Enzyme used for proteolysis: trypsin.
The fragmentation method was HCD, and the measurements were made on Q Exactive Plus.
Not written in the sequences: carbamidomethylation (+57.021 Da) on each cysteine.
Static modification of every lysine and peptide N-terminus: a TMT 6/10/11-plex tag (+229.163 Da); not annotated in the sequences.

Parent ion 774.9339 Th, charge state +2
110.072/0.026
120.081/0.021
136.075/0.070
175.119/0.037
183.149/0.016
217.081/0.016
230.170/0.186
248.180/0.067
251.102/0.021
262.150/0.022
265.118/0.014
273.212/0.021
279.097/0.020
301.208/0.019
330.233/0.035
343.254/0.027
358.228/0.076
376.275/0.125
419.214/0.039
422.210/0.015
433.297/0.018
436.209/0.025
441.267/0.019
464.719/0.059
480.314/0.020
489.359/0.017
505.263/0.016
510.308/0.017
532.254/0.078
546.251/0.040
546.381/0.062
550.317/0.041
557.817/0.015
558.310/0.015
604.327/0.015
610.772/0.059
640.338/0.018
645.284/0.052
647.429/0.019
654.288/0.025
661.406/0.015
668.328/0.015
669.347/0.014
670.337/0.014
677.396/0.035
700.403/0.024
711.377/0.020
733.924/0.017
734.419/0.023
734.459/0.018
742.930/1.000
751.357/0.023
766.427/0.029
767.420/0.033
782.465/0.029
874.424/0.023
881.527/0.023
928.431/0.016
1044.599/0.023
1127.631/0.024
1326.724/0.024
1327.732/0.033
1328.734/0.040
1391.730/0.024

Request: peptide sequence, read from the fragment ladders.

The precursor is at m/z 774.9339, its charge is 2+, and its neutral mass is 1547.853 Da.

y ions read from the C-terminal end; the starting point is water plus a proton (19.018):
y1 376.275: +357.257 = K(+229.16)
y2 489.359: +113.084 = L/I
y3 546.381: +57.022 = G
y4 647.429: +101.048 = T
y5 734.459: +87.030 = S
y6 881.527: +147.068 = F
y7 1044.599: +163.072 = Y
The gap from the last y ion to the whole peptide (MH+) is 504.26, which corresponds to a mass that would fit M(+15.99) + Q, after taking off the terminal +229.16

Starting from a proton (1.007), the b series reads from the N-terminus:
b1 358.228: +357.221 = Q with the terminal +229.16
b2 505.263: +147.035 = M(+15.99)
b3 668.328: +163.065 = Y

The matched peptide reads QM[+15.9949]YFSTGLK and has a calculated mass of 1547.842 Da. The steps do not tell L from I, so the letters chosen there are not shown by the ladders.

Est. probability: 0.90
Assignments:
742.930: parent-CH4SO 2+
230.170: whole tag
376.275: y1
358.228: b1
136.075: Imm-Y
546.381: y3
330.233: a1
1127.631: y8-CH4SO
881.527: y6
1044.599: y7
120.081: Imm-F
647.429: y4
441.267: y6 2+
734.459: y5
489.359: y2
505.263: b2
604.327: b3-CH4SO
668.328: b3